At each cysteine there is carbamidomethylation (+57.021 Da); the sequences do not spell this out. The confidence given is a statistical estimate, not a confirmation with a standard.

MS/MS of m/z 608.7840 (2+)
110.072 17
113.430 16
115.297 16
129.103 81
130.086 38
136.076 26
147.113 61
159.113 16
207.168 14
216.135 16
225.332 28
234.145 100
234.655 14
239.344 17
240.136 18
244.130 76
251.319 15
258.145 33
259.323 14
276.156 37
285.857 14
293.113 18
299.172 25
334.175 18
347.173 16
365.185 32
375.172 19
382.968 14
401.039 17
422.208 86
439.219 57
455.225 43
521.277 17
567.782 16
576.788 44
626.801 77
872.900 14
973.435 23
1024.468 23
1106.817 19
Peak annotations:
- y1, 147.11
- y2, 276.16
- y8, 973.44
- b2, 244.13
- y1-H2O, 129.10
- y1-NH3, 130.09
- y2-H2O, 258.15
- y9-CH4SO, 1024.47
- a2, 216.14
- p-CH4SO++, 576.79
- imm(H), 110.07
Leading candidate: KDHGNEM(ox)IEK [high, 90%]
PTMs: oxidation on M7; Formula: C49H81N15O19S; Theoretical neutral mass: 1215.5554 Da; Matched intensity: 36%; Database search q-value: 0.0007; Measured neutral mass: 1215.553 Da

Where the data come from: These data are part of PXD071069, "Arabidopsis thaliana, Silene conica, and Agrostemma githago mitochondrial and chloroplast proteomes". Enzyme: trypsin. Spectra were recorded on Q Exactive HF using HCD fragmentation.